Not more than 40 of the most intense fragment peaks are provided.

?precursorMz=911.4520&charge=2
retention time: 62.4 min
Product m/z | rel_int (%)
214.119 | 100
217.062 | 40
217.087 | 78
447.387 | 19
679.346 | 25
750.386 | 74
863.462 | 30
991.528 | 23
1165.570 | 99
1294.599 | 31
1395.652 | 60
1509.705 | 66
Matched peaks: y6 = 679.35 | y7 = 750.39 | y8 = 863.46 | y9 = 991.53 | y10 = 1165.57 | y11 = 1294.60 | y12 = 1395.65 | y13 = 1509.71 | b2 = 214.12
Call: VNVNTEC[Propionamide]QIAFANATR (probable, 90%)
Modifications: propionamide on C7 | Formula: C76H124N24O26S | Theoretical neutral mass: 1820.8839 Da | Error: +3.0 ppm | Matched intensity: 79% | Backbone bonds with an ion: 9 of 15 | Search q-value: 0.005 | Precursor neutral mass: 1820.889 Da | Residues whose order the peaks leave open: V1-N2, F11-R16

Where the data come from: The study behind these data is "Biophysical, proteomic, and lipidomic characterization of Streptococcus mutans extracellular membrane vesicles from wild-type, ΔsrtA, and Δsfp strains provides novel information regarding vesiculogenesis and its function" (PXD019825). Species sampled: Streptococcus mutans serotype C. Sample conditions: material: cytoplasmic membrane; medium: Terleckyj defined medium; genotype: sfp deletion. Proteins were subjected to digestion with trypsin. The spectra were recorded on Q Exactive HF.